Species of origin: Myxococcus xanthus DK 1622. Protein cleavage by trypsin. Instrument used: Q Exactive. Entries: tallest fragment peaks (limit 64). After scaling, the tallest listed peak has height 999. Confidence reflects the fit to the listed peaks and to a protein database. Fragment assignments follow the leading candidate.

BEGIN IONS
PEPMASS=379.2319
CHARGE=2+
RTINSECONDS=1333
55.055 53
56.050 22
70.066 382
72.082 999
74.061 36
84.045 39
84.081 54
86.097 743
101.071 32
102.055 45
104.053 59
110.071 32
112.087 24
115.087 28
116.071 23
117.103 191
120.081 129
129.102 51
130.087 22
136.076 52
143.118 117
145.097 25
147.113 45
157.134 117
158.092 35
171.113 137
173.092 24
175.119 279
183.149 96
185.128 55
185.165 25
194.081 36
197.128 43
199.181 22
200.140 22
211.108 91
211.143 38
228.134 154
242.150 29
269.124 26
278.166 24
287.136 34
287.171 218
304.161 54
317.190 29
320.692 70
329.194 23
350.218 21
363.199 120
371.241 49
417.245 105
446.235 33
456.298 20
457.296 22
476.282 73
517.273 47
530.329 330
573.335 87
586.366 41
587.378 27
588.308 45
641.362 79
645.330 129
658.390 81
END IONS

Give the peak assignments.
72.082: Imm-V
86.097: Imm-L/I
530.329: y4
175.119: y1
228.134: b3
171.113: b2
143.118: a2
417.245: y3
658.390: y6
641.362: y6-NH3
320.692: y6-H2O^2+
304.161: y2
102.055: Imm-E
84.045: Imm-E-H2O
158.092: y1-NH3
287.136: y2-NH3
242.150: int(AGL)
112.087: Imm-R-NH3
200.140: a3

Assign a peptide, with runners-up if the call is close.
VAGLLER - 0.99

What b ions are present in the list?
b2 and b3.

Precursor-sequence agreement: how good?
The expected m/z is 379.2320, making the error -0.2 ppm.

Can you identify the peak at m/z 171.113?
The peak at m/z 171.113 is b2: the first 2 residues (VA), charge 1+.

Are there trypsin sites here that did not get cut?
No missed sites.